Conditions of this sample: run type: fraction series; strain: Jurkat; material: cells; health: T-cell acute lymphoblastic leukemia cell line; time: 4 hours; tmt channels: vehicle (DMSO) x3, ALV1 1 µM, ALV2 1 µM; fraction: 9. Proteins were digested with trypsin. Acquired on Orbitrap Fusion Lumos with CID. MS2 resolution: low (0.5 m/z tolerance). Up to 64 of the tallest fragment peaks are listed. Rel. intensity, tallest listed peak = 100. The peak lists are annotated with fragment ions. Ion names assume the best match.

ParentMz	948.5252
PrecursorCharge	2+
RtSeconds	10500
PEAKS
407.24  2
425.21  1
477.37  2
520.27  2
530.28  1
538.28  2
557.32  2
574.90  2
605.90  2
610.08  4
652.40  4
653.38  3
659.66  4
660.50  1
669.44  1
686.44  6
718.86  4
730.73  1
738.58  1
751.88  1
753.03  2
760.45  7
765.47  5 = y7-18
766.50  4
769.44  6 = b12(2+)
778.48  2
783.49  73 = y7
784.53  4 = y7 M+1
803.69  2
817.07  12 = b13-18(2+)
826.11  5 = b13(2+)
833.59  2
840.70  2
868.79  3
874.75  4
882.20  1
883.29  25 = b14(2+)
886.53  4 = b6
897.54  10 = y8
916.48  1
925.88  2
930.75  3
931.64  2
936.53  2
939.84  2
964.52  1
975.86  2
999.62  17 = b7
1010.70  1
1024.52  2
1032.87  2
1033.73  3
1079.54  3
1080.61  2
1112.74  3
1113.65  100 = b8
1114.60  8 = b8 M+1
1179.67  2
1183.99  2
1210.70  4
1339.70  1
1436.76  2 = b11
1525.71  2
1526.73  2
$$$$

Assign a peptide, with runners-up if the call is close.
[TMT6plex]-YHGVSLLNPPETLNL
Probability correct: 0.99

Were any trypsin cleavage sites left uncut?
The peptide contains none.